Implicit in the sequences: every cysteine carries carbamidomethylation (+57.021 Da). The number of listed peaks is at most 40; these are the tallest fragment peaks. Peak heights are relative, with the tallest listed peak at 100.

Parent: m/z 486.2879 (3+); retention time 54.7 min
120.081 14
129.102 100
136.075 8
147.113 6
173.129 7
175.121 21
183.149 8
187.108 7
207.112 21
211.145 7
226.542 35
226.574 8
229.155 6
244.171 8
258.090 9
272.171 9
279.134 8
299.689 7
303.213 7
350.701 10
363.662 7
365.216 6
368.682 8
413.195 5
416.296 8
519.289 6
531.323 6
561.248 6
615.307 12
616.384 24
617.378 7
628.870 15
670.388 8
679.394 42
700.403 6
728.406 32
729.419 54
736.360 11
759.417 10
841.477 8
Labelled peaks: {"a(2)": 173.129, "y(1)": 175.121, "y(4)++": 244.171, "y(5)-H2O++": 299.689, "y(2)": 303.213, "y(3)": 416.296, "b(5)": 615.307, "y(5)": 616.384, "y(10)++": 628.870, "y(11)-H2O++": 670.388, "y(11)++": 679.394, "a(6)": 700.403, "b(6)": 728.406, "b(7)": 841.477}
Rank 1: VTEREILEAIKR
Confidence: 0.99
Close rivals: none close
Molecular formula: C63H113N19O20
Share of listed intensity explained: 35%
Protein: FAD/NAD(P)-binding oxidoreductase (CBS1_02310, A0ABX5QQT5)
Residues: 410-421
Species: Fervidobacterium changbaicum
Order taken from the database: E3-E5

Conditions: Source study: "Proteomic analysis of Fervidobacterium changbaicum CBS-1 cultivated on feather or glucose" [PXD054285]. Source species: Fervidobacterium changbaicum. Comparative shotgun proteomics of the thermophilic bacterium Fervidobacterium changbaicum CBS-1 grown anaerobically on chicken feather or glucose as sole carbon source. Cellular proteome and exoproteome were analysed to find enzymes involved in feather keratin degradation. The sample: strain: CBS-1; genome: CP026721. Proteolysis: trypsin. The mass spectrometer used for acquisition was Orbitrap Exploris 480.